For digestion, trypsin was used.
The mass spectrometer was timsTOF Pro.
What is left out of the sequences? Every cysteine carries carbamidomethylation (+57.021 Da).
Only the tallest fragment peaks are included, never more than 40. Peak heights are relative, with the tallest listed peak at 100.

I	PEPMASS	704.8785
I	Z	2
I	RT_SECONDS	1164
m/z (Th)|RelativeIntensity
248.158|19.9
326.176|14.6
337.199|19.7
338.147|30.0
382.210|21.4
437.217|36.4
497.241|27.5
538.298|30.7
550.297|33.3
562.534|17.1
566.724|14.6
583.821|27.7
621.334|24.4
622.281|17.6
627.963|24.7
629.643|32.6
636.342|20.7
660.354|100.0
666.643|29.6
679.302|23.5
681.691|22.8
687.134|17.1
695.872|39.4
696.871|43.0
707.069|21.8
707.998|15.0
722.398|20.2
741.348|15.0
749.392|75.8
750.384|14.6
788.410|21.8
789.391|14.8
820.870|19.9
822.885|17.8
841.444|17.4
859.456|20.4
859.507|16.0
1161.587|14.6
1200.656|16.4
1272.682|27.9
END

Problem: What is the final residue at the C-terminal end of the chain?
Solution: It is lysine (K).

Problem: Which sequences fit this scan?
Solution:
#1 HAEVLAQPVESTK (confidence 99%)

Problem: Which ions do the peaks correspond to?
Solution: y2 at 248.158; b3 at 338.147; b4 at 437.217; b5 at 550.297; b6 at 621.334; y12++ at 636.342; y6 at 660.354; precursor-H2O++ at 695.872; b7 at 749.392; y7 at 788.410; y8-H2O at 841.444; y8 at 859.456; b11 at 1161.587; y11 at 1200.656

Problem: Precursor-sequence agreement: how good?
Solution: Theoretical m/z 704.8752; mass error +4.7 ppm.

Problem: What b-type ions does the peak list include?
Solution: b3, b4, b5, b6, b7 and b11.

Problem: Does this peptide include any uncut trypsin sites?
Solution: Missed sites: 0.